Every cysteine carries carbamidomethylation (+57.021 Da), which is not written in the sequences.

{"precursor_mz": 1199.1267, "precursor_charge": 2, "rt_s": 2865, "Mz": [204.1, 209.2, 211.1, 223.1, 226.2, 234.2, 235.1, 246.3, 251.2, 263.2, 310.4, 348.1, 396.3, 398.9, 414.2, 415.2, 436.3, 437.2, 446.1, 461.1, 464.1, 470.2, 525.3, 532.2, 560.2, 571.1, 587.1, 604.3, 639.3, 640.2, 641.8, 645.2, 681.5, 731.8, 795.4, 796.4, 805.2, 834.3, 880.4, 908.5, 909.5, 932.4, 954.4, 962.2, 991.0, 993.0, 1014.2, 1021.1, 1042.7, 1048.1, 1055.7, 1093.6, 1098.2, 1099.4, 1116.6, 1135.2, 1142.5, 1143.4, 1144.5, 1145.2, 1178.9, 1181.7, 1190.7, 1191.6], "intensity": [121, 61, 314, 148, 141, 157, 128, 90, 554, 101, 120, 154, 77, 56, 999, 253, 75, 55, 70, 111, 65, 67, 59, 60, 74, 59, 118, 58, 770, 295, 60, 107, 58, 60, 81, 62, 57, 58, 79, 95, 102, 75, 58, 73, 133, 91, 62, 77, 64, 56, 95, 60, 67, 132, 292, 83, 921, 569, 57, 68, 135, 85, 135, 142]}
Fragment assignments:
y2: 204.1
y4: 414.2
y6: 639.3
y8: 795.4
y9: 908.5
y12 2+: 604.3
b5: 587.1
y4-H2O: 396.3
y5-NH3: 525.3
a7: 834.3
y4 13C: 415.2
y6 13C: 640.2
Candidate: AEDRDKFEQALGELGVPQPLGK (prob. 90%)
Calculated monoisotopic mass: 2396.2336 Da
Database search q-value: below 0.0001
Source protein: Carbamoyl phosphate synthase pyrimidine-specific large chain (pyrAB, P25994)
Taxon: Bacillus subtilis
Precursor neutral mass: 2396.239 Da
Order not shown by the fragments: A1-D5, K6-A10, L11-E13, G15-V16, P17-Q18, P19-L20, G21-K22

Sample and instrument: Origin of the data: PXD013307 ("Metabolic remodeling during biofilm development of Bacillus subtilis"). Origin (species): Bacillus subtilis subsp. subtilis NCIB 3610 = ATCC 6051 = DSM 10. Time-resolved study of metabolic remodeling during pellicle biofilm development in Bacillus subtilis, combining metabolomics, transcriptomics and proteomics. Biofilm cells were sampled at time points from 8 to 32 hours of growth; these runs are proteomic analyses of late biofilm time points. The sample: strain: NCIB 3610; material: pellicle biofilm cells; time: 32 h. Enzymatic digestion was performed using trypsin. Fragmentation | HCD. Fragment tolerance: 0.5 m/z.